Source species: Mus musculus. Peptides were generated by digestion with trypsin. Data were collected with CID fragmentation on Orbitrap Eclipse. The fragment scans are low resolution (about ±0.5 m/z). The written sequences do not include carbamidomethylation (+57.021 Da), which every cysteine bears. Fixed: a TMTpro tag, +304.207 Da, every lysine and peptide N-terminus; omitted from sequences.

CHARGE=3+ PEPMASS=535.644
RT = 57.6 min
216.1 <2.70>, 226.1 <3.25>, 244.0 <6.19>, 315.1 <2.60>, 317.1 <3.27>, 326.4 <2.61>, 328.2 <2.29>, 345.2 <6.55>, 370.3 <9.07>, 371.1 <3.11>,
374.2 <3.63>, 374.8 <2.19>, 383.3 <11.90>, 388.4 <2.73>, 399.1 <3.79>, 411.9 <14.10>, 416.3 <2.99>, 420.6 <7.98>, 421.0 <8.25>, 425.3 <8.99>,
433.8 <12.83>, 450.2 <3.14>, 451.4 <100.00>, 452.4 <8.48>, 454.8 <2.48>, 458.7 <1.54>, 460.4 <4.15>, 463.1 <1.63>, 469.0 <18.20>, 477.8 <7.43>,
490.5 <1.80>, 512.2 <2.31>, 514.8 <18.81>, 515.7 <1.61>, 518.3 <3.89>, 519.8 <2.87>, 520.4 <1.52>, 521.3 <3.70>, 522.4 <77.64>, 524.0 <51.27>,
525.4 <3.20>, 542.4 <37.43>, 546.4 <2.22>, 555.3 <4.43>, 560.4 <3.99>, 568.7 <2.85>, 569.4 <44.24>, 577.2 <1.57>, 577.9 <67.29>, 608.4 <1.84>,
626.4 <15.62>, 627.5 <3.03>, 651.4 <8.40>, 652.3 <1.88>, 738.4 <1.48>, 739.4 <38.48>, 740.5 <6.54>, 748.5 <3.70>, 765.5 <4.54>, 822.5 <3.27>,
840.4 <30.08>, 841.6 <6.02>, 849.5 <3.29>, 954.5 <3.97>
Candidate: GTYLTNEAK (firm, 99%)
Elemental formula: C59[13C]14H119N13[15N]4O22
Calculated monoisotopic mass: 1603.9067 Da
Share of listed intensity explained: 68%
Backbone bonds with an ion: 6 of 8
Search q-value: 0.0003
Precursor neutral mass: 1603.910 Da
Residues whose order the peaks leave open: G1-Y3
Matched peaks:
216.1 <2.70> unknown, 226.1 <3.25> unknown, 244.0 <6.19> unknown, 315.1 <2.60> unknown, 317.1 <3.27> unknown, 326.4 <2.61> unknown, 328.2 <2.29> unknown, 345.2 <6.55> unknown, 370.3 <9.07> b4++, 371.1 <3.11> unknown,
374.2 <3.63> unknown, 374.8 <2.19> unknown, 383.3 <11.90> y4++, 388.4 <2.73> unknown, 399.1 <3.79> unknown, 411.9 <14.10> b5-H2O++, 416.3 <2.99> unknown, 420.6 <7.98> unknown, 421.0 <8.25> b5++, 425.3 <8.99> unknown,
433.8 <12.83> y5++, 450.2 <3.14> unknown, 451.4 <100.00> y1, 452.4 <8.48> y1 iso1, 454.8 <2.48> unknown, 458.7 <1.54> unknown, 460.4 <4.15> unknown, 463.1 <1.63> unknown, 469.0 <18.20> b6-H2O++, 477.8 <7.43> b6++,
490.5 <1.80> unknown, 512.2 <2.31> unknown, 514.8 <18.81> unknown, 515.7 <1.61> unknown, 518.3 <3.89> unknown, 519.8 <2.87> unknown, 520.4 <1.52> unknown, 521.3 <3.70> unknown, 522.4 <77.64> y2, 524.0 <51.27> unknown,
525.4 <3.20> unknown, 542.4 <37.43> b7++, 546.4 <2.22> unknown, 555.3 <4.43> unknown, 560.4 <3.99> unknown, 568.7 <2.85> unknown, 569.4 <44.24> unknown, 577.2 <1.57> unknown, 577.9 <67.29> b8++, 608.4 <1.84> unknown,
626.4 <15.62> b3, 627.5 <3.03> b3 iso1, 651.4 <8.40> y3, 652.3 <1.88> y3 iso1, 738.4 <1.48> unknown, 739.4 <38.48> b4, 740.5 <6.54> b4 iso1, 748.5 <3.70> y4-NH3, 765.5 <4.54> y4, 822.5 <3.27> b5-H2O,
840.4 <30.08> b5, 841.6 <6.02> b5 iso1, 849.5 <3.29> y5-NH3, 954.5 <3.97> b6